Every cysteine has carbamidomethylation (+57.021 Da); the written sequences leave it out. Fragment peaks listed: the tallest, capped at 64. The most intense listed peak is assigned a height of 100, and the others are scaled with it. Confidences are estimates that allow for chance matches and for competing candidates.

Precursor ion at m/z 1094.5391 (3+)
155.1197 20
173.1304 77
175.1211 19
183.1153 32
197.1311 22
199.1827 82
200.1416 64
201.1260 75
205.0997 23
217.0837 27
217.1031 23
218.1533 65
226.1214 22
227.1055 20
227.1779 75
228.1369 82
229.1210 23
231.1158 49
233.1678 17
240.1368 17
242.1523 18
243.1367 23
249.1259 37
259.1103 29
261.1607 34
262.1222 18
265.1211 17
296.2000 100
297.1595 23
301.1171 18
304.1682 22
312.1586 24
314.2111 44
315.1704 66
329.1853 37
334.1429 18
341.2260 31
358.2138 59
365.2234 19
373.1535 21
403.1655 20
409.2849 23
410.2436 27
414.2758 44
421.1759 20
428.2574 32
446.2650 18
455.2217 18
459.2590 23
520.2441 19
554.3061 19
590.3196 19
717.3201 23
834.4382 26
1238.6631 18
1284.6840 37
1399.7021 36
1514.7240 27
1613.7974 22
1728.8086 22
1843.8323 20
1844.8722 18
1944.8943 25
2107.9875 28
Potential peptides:
1. LLSINLSEFGVYTDDVDDFFRPFGSVEAK with an M+1 precursor (weak, 50%)
2. LLSIN(+0.98)LSEFGVYTDDVDDFFRPFGSVEAK (weak, 40%)
Either deamidation, or the instrument picked a heavier isotope.
Fragment assignments (first sequence): 218.1533 -> y2 | 446.2650 -> y4 | 590.3196 -> y6 | 834.4382 -> y8 | 1284.6840 -> y11 | 1399.7021 -> y12 | 1514.7240 -> y13 | 1613.7974 -> y14 | 1728.8086 -> y15 | 1843.8323 -> y16 | 1944.8943 -> y17 | 2107.9875 -> y18 | 227.1779 -> b2 | 314.2111 -> b3 | 200.1416 -> y2-H2O | 201.1260 -> y2-NH3 | 329.1853 -> y3-H2O | 428.2574 -> y4-H2O | 296.2000 -> b3-H2O | 409.2849 -> b4-H2O | 199.1827 -> a2 | 297.1595 -> int(SIN-H2O) | 304.1682 -> int(FGV) | 315.1704 -> int(SIN) | 334.1429 -> int(EFG) | 341.2260 -> int(INL) | 421.1759 -> int(SEFG)

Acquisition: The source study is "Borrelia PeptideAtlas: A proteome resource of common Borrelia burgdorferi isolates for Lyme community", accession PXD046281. Sample origin: Borreliella burgdorferi. Recorded for this sample: strain: B31; time: stationary phase; method: Q Exactive.